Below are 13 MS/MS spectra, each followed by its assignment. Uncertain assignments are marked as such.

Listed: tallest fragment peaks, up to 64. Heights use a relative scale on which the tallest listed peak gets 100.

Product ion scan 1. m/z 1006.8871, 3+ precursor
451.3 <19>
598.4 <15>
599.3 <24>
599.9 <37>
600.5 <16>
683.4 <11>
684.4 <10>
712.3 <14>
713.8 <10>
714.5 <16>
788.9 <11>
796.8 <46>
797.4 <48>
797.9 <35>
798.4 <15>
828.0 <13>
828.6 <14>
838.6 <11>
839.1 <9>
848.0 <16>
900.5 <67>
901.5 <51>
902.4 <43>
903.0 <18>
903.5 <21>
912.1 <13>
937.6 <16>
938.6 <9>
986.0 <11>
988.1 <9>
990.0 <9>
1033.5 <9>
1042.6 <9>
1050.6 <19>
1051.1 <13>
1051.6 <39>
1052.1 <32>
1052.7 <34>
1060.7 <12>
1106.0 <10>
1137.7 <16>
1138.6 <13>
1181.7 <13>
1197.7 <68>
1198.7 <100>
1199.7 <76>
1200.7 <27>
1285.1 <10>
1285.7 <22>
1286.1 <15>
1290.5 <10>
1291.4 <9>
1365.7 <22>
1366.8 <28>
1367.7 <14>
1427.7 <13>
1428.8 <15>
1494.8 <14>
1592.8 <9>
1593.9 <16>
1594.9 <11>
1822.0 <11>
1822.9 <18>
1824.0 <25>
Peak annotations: 451.3 [y1 +K(+304.21)], 598.4 [y2 +F], 712.3 [y3 +N], 900.5 [y5 +GM], 1197.7 [y8 +PTV], 599.3 [y8++], 937.6 [b6], 1050.6 [b7 +L], 1137.7 [b8 +S], 1365.7 [b10 +N(+0.98)L], 683.4 [b10++], 1592.8 [b12 +QV], 797.4 [b12++], 848.0 [b13++ +T], 1822.0 [b14 +Q], 1285.1 [b21++], 838.6 [b13-H2O++], 1051.1 [b17-H2O++], 938.6 [b6 13C], 1138.6 [b8 13C]
Best hit: (+304.21)-LLDFGSLSN(+0.98)LQVTQPTVGMNFK(+304.21)
How sure: 70%

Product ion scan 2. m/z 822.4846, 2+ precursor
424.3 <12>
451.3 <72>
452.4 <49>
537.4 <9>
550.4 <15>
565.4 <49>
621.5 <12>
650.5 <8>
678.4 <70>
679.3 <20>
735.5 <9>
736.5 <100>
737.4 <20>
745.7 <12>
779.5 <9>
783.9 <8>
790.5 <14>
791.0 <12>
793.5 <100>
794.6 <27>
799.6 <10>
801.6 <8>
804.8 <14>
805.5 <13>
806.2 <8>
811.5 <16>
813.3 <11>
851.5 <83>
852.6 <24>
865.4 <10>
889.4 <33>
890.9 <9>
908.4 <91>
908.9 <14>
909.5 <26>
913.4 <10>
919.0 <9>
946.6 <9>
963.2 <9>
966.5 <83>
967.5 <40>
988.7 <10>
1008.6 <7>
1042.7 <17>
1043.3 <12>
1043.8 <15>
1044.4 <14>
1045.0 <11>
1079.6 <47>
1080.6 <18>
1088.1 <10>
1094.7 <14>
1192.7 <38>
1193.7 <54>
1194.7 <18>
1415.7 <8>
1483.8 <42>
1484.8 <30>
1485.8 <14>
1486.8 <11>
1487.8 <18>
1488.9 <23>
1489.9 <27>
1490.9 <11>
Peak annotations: 451.3 [y1 +K(+304.21)], 550.4 [y2 +V], 736.5 [y3 +W], 851.5 [y4 +D], 966.5 [y5 +N(+0.98)], 1079.6 [y6 +I], 1192.7 [y7 +I], 565.4 [b2 +(+304.21)-FI], 678.4 [b3 +I], 793.5 [b4 +N(+0.98)], 908.4 [b5 +D], 1094.7 [b6 +W], 1193.7 [b7 +V], 424.3 [a1], 537.4 [a2], 650.5 [a3], 679.3 [b3 13C], 737.4 [y3 13C], 794.6 [b4 13C], 852.6 [y4 13C], 967.5 [y5 13C], 1080.6 [y6 13C], 1194.7 [b7 13C]
Best hit: (+304.21)-FIIN(+0.98)DWVK(+304.21)
How sure: 99%
Mods: a TMTpro tag on the N-terminus, deamidation on N4 and a TMTpro tag on K8 | Bond coverage: 7 of 7 | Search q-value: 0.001

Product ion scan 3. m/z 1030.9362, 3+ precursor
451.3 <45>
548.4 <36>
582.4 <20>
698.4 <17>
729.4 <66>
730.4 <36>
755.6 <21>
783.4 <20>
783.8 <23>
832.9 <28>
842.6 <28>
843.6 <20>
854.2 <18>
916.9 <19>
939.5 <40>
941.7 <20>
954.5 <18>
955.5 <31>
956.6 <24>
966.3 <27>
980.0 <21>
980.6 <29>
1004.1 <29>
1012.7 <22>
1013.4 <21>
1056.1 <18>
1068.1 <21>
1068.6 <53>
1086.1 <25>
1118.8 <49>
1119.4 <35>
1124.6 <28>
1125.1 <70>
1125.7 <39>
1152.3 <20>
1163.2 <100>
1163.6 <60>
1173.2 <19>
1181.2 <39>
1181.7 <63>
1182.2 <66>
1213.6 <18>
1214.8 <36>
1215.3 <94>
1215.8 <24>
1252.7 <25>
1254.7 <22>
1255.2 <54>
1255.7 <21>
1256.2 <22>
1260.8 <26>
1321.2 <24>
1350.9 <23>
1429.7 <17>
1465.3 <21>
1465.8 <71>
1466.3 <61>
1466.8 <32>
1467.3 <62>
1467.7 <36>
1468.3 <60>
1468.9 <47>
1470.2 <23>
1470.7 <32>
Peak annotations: 451.3 [y1 +K(+304.21)], 582.4 [y2 +M], 729.4 [y3 +F], 842.6 [y4 +L], 955.5 [y5 +L], 1213.6 [y7 +EE], 980.0 [y11++], 1260.8 [b8], 939.5 [b11++ +ALK(+304.21)], 1068.6 [b13++ +EE], 1125.1 [b14++ +L], 1181.7 [b15++ +L], 1255.2 [b16++ +F], 730.4 [y3 13C]
Best hit: (+304.21)-LQLETEIEALK(+304.21)EELLFMK(+304.21) isolated at M+1
How sure: 85%
Mods: a TMTpro tag on the N-terminus, a TMTpro tag on K11 and a TMTpro tag on K18 | Bond coverage: 8 of 17 | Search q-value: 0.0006

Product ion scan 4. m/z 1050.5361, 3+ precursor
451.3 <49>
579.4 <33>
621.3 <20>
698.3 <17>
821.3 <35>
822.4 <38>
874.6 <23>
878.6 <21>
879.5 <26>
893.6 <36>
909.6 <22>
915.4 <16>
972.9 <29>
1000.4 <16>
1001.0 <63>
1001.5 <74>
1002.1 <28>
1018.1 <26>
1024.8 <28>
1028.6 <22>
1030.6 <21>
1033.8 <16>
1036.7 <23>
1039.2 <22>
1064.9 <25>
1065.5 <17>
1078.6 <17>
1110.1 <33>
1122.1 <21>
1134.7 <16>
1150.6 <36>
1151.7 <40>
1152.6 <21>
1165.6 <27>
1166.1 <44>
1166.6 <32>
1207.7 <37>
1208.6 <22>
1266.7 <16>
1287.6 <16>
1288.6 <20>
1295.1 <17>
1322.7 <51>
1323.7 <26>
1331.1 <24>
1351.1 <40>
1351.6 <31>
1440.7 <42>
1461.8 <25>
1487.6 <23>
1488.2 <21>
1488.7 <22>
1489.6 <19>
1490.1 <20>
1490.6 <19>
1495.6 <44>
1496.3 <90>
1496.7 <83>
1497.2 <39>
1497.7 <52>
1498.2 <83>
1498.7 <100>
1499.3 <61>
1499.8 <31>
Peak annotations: 451.3 [y1 +K(+304.21)], 621.3 [y3 +GL], 909.6 [y5 +C(+57.02)Q], 1150.6 [y7 +QI], 1287.6 [y8 +D(+21.98)], 972.9 [y14++], 1165.6 [y18++], 821.3 [b4], 1000.4 [b15++], 1064.9 [b16++ +Q]
Best hit: (+304.21)-WNTDNTLGTEIAIEDQIC(+57.02)QGLK(+304.21) plus a sodium ion in place of a proton (+21.982 Da), site not determined
How sure: 40%

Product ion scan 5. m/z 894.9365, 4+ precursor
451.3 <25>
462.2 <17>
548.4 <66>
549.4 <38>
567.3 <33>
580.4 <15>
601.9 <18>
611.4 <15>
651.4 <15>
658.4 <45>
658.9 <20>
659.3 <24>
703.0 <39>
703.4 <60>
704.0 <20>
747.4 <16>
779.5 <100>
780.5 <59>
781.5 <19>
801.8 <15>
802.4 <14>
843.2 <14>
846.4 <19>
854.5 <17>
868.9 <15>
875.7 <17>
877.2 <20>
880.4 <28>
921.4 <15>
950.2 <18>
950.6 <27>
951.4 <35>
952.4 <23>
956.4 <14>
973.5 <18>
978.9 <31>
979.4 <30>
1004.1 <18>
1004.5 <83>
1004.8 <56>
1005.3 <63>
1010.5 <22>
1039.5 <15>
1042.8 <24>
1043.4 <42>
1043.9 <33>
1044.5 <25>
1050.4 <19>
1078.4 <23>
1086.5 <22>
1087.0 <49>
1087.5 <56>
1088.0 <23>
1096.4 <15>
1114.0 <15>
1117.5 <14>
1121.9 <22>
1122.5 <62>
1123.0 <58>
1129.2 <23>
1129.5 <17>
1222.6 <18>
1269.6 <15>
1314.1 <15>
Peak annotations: 462.2 [y4], 880.4 [y8], 951.4 [y9 +A], 1050.4 [y10 +V], 921.4 [y16++], 978.9 [y17++ +D], 1043.4 [y18++ +E], 1087.0 [y19++ +S], 1122.5 [y20++ +A], 580.4 [b3 +(+304.21)-AGF], 651.4 [b4 +A], 779.5 [b5 +Q], 868.9 [b15++], 747.4 [y7-H2O], 780.5 [b5 13C], 952.4 [y9 13C]
Best hit: (+304.21)-AGFAQPSGLSLASEDPWSC(+57.02)LFVADSESSTVR isolated at M+1
How sure: 85%
Mods: a TMTpro tag on the N-terminus and carbamidomethylation on C19 | Bond coverage: 12 of 30 | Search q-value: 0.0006

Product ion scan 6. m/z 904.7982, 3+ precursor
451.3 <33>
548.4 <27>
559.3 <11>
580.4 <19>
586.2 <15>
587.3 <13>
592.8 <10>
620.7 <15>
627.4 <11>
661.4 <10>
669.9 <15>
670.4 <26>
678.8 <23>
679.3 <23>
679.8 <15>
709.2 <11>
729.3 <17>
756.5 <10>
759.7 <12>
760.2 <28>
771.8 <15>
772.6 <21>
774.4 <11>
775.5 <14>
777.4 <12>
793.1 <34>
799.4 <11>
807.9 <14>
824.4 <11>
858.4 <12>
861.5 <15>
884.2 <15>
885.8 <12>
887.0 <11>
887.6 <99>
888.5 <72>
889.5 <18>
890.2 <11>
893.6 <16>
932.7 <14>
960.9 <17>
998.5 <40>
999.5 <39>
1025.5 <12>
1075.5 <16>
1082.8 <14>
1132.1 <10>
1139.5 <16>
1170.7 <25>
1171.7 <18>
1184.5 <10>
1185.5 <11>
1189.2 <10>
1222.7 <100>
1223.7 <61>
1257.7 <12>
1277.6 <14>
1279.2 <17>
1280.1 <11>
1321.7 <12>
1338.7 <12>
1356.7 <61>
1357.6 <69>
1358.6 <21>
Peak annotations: 451.3 [y1 +K(+304.21)], 580.4 [y2 +E], 824.4 [y4 +DE], 998.5 [y6 +SS], 1184.5 [y7 +W], 1356.7 [y9 +N(+0.98)G], 771.8 [y11++ +SV], 887.6 [b6], 1170.7 [b9 +PDA], 1257.7 [b10 +S], 756.5 [b5-H2O], 678.8 [y9++ or b11++], 888.5 [b6 13C], 1171.7 [b9 13C]
Best hit: (+304.21)-AGLLDLPDASVN(+0.98)GWSSDEEK(+304.21)
How sure: 90%
Mods: a TMTpro tag on the N-terminus, deamidation on N12 and a TMTpro tag on K20 | Bond coverage: 9 of 19

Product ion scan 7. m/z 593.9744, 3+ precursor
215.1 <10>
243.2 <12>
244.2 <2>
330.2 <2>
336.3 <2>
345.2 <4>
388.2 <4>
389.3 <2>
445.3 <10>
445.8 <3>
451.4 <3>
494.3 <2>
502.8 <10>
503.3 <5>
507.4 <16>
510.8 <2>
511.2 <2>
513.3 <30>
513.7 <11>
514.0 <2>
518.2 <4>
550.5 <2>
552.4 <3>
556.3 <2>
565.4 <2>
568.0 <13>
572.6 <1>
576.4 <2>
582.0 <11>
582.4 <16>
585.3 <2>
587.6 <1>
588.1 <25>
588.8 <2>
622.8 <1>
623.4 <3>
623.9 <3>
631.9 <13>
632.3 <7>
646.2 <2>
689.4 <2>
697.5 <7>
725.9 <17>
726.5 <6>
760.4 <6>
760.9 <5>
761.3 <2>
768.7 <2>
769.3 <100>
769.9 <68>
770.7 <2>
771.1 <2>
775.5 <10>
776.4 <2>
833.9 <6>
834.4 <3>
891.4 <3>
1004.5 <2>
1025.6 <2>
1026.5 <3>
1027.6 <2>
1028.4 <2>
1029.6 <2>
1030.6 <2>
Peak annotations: 451.4 [y1 +K(+304.21)], 552.4 [y2 +T], 445.3 [y5++ +SIH], 511.2 [y6++ +M], 568.0 [y7++ +N], 631.9 [y8++ +Q], 697.5 [y9++ +M], 725.9 [y10++ +G], 769.3 [y11++ +S], 513.3 [y11+++], 833.9 [y12++ +E], 243.2 [b2 +LE], 518.2 [b5 +SGM], 646.2 [b6 +Q], 760.4 [b7 +N], 891.4 [b8 +M], 507.4 [y11-H2O+++], 215.1 [a2], 588.1 [parent-H2O+++]
Best hit: LESGMQNMSIHTK(+304.21)
How sure: 98%
Mods: a TMTpro tag on K13 | Bond coverage: 10 of 12 | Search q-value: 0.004

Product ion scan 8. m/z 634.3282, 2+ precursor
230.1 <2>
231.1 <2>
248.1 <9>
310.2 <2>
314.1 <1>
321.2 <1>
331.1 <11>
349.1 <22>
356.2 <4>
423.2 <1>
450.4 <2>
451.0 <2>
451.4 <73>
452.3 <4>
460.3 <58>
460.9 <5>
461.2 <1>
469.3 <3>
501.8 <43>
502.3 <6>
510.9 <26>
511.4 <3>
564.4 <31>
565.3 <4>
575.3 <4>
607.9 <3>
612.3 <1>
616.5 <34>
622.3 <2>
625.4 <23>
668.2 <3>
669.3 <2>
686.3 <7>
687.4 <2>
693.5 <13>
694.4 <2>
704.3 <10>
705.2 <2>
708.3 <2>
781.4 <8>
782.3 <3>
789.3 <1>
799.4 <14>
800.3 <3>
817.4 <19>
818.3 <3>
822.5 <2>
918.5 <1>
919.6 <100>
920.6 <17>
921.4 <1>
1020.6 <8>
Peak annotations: 451.4 [y1 +K(+304.21)], 564.4 [y2 +I], 693.5 [y3 +E], 822.5 [y4 +E], 919.6 [y5 +P], 460.3 [y5++], 1020.6 [y6 +T], 510.9 [y6++], 248.1 [b2 +C(+57.02)S], 349.1 [b3 +T], 575.3 [b5 +PE], 704.3 [b6 +E], 817.4 [b7 +I], 501.8 [y6-H2O++], 230.1 [b2-H2O], 331.1 [b3-H2O], 686.3 [b6-H2O], 799.4 [b7-H2O], 321.2 [a3], 625.4 [parent-H2O++], 452.3 [y1 13C], 565.3 [y2 13C], 687.4 [b6-H2O 13C], 694.4 [y3 13C], 705.2 [b6 13C], 800.3 [b7-H2O 13C], 818.3 [b7 13C], 920.6 [y5 13C]
Best hit: C(+57.02)STPEEIK(+304.21)
How sure: 99%
Mods: carbamidomethylation on C1 and a TMTpro tag on K8 | Bond coverage: 6 of 7 | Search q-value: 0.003

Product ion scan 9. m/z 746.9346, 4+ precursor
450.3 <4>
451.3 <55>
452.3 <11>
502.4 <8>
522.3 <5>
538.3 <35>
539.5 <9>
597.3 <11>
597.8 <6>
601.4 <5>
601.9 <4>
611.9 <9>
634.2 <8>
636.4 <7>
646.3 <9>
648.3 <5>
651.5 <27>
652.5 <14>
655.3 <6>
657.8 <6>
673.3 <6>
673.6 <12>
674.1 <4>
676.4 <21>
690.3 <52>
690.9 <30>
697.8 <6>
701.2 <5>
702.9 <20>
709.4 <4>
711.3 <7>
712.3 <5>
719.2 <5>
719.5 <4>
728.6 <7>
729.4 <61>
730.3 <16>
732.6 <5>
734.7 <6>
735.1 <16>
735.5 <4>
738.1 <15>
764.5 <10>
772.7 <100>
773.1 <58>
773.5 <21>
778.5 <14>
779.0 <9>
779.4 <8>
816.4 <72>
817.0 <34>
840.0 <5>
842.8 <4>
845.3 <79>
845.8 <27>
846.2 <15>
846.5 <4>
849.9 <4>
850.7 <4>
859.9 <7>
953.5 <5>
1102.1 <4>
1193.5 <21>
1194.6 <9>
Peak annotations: 451.3 [y1 +K(+304.21)], 538.3 [y2 +S], 651.5 [y3 +L], 764.5 [y4 +I], 673.3 [b4], 690.3 [b10++], 634.2 [b9++ or y3-NH3], 452.3 [y1 13C], 539.5 [y2 13C], 652.5 [y3 13C]
Best hit: (+304.21)-VPTAHLEDVLPLAEDITTILSK(+304.21) isolated at M+1
How sure: 90%
Mods: a TMTpro tag on the N-terminus and a TMTpro tag on K22 | Bond coverage: 6 of 21 | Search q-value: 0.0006

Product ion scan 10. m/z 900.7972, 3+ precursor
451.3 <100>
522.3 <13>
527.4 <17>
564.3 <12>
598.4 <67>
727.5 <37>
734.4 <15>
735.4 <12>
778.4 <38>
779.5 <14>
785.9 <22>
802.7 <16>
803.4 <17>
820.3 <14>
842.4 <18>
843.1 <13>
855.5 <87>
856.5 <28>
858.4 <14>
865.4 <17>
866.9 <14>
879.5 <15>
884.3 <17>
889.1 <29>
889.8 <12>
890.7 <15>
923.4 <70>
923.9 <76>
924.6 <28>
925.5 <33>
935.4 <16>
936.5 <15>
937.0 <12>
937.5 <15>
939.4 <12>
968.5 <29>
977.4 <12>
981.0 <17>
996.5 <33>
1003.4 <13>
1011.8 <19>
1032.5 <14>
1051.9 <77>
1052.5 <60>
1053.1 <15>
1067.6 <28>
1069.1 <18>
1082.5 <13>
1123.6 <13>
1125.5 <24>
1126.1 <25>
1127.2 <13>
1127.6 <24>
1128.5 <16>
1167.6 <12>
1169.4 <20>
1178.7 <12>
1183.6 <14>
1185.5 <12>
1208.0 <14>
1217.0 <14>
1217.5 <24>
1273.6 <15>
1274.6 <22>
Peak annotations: 451.3 [y1 +K(+304.21)], 598.4 [y2 +F], 727.5 [y3 +E], 855.5 [y4 +Q], 968.5 [y5 +I], 1183.6 [y7 +SQ], 1011.8 [y14++], 1069.1 [y15++ +N(+0.98)], 564.3 [b3 +(+304.21)-ATS], 778.4 [b5 +N(+0.98)V], 925.5 [b6 +F], 996.5 [b7 +A], 1127.6 [b8 +M], 1274.6 [b9 +F], 803.4 [b12++ +DQS], 866.9 [b13++ +Q], 923.9 [b14++ +I], 1051.9 [b16++ +QE], 1125.5 [b17++ +F], 779.5 [b5 13C], 856.5 [y4 13C], 1128.5 [b8 13C]
Best hit: (+304.21)-ATSN(+0.98)VFAMFDQSQIQEFK(+304.21)
How sure: 85%
Mods: a TMTpro tag on the N-terminus, deamidation on N4 and a TMTpro tag on K18 | Bond coverage: 14 of 17 | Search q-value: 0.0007

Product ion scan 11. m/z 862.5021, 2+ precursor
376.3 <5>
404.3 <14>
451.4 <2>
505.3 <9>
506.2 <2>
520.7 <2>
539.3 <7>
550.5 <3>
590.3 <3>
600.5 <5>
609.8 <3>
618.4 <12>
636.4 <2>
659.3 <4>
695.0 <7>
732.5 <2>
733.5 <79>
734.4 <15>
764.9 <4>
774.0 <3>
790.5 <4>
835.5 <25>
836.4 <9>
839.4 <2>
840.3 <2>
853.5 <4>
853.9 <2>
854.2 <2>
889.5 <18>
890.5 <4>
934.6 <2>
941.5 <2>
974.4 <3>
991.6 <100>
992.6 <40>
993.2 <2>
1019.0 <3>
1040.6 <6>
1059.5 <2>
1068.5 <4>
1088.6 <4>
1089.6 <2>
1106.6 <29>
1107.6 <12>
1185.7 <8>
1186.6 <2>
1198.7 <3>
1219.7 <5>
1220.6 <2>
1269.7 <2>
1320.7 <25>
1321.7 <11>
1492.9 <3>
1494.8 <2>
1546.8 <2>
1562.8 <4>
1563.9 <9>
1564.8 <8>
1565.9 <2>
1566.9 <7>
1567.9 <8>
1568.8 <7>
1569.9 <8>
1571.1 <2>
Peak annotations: 539.3 [y5], 835.5 [y8 +PAQ], 934.6 [y9 +V], 991.6 [y10 +G], 1106.6 [y11 +N(+0.98)], 1219.7 [y12 +L], 1320.7 [y13 +T], 404.3 [b1 +(+304.21)-V], 505.3 [b2 +T], 618.4 [b3 +L], 733.5 [b4 +N(+0.98)], 790.5 [b5 +G], 889.5 [b6 +V], 1185.7 [b9 +PAQ], 1088.6 [y11-H2O], 600.5 [b3-H2O], 1040.6 [b8-NH3], 376.3 [a1], 853.5 [parent-H2O++], 506.2 [b2 13C], 734.4 [b4 13C], 836.4 [y8 13C], 890.5 [b6 13C], 992.6 [y10 13C], 1107.6 [y11 13C], 1186.6 [b9 13C], 1220.6 [y12 13C], 1321.7 [y13 13C]
Best hit: (+304.21)-VTLN(+0.98)GVPAQPLGPR
How sure: 99%
Mods: a TMTpro tag on the N-terminus and deamidation on N4 | Bond coverage: 7 of 13 | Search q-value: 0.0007

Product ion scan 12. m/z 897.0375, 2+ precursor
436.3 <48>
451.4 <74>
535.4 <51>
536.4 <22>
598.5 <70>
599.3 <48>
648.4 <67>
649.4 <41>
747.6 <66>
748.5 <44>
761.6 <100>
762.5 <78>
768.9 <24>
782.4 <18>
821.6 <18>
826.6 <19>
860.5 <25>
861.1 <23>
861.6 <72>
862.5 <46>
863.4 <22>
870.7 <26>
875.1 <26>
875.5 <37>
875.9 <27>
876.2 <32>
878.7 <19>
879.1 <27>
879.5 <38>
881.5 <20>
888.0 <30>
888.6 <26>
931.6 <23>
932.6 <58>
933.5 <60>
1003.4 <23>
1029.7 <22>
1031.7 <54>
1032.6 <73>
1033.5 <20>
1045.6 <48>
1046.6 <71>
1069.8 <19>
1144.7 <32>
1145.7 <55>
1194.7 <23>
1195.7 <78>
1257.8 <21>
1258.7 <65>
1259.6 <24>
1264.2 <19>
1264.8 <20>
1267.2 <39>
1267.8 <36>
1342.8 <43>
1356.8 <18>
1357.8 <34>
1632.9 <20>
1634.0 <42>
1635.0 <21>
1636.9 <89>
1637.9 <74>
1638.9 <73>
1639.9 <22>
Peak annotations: 451.4 [y1 +K(+304.21)], 598.5 [y2 +F], 761.6 [y3 +Y], 860.5 [y4 +V], 931.6 [y5 +A], 1045.6 [y6 +N], 1144.7 [y7 +V], 1257.8 [y8 +L], 1356.8 [y9 +V], 436.3 [b1 +(+304.21)-M], 535.4 [b2 +V], 648.4 [b3 +L], 747.6 [b4 +V], 861.6 [b5 +N], 932.6 [b6 +A], 1031.7 [b7 +V], 1194.7 [b8 +Y], 536.4 [b2 13C], 862.5 [b5 13C]
Best hit: (+304.21)-MVLVNAVYFK(+304.21) isolated at M+1
How sure: 98%
Mods: a TMTpro tag on the N-terminus and a TMTpro tag on K10 | Bond coverage: 9 of 9 | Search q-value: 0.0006

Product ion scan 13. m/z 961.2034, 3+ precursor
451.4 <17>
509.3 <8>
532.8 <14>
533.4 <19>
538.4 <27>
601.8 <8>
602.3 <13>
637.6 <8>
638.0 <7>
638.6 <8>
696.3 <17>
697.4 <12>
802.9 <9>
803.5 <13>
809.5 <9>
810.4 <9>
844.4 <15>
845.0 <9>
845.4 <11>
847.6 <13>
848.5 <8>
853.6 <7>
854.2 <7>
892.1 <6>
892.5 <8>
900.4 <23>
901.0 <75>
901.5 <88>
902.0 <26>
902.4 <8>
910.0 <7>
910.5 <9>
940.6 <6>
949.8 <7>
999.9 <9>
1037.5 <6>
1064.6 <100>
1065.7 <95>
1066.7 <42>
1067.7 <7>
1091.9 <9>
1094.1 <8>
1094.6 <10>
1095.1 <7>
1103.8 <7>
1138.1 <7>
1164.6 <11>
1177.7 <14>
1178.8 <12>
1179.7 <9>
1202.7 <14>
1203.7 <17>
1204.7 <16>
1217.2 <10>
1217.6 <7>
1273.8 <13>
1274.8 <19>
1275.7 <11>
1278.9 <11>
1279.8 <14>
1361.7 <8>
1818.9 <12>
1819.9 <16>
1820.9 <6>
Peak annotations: 451.4 [y1 +K(+304.21)], 538.4 [y2 +S], 696.3 [y4 +SA], 809.5 [y5 +L], 1064.6 [y8 +PSA], 532.8 [y8++], 1177.7 [y9 +L], 1278.9 [y10 +T], 847.6 [b5], 1103.8 [b7 +QQ], 1202.7 [b8 +V], 1273.8 [b9 +A], 637.6 [b9++], 910.0 [b15++], 901.0 [b15-H2O++ or b15-NH3++], 848.5 [b5 13C], 1178.8 [y9 13C]
Best hit: (+304.21)-AVQLMQQVASN(+0.98)GATLPSALSASK(+304.21)
How sure: 65%
Could also be: (+304.21)-AVQLMQQ(+0.98)VASNGATLPSALSASK(+304.21) (10%); (+304.21)-AVQLMQ(+0.98)QVASNGATLPSALSASK(+304.21) (10%); (+304.21)-AVQ(+0.98)LMQQVASNGATLPSALSASK(+304.21) (5%)

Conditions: The material is from Homo sapiens. Conditions of this sample: material: cultured cells; mixed conditions: mesothelioma patient-derived cell lines 7T, 8T, 13T and healthy primary control cells. Protein digestion was performed with trypsin. Acquired on Orbitrap Fusion Lumos with CID. MS2 resolution: low (0.5 m/z tolerance).